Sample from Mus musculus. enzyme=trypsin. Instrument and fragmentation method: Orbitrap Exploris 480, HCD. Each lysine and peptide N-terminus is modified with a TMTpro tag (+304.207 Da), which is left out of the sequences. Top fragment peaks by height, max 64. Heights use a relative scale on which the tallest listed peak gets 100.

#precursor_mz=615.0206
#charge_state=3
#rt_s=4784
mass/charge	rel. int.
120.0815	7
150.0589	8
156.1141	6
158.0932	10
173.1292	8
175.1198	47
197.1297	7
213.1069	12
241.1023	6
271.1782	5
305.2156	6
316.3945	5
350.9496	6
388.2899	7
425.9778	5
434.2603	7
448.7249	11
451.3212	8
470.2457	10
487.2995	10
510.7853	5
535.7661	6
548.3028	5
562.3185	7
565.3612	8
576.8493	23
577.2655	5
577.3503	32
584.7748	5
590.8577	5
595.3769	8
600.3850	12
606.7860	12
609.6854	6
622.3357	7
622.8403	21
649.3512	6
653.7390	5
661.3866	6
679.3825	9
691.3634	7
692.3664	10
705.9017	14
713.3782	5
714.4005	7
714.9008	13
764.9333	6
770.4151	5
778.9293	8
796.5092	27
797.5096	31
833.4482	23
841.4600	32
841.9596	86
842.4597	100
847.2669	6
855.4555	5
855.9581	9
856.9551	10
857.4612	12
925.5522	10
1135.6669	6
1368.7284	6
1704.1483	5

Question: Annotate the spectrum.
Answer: y1-NH3+ (158.0932) | y1+ (175.1198) | y2-NH3+ (271.1782) | intact tag (305.2156) | b1+ (434.2603) | y4+ (487.2995) | b2+ (562.3185) | y10++ (576.8493) | y10++ isotope (577.3503) | y5+ (600.3850) | b8++ (622.3357) | b3+ (691.3634) | b10++ (714.4005) | y7+ (796.5092) | y8+ (925.5522) | y10-NH3+ (1135.6669)

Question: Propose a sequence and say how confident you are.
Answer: EQEAREPVLAQLR
Estimated confidence: 0.99
Other candidates: none close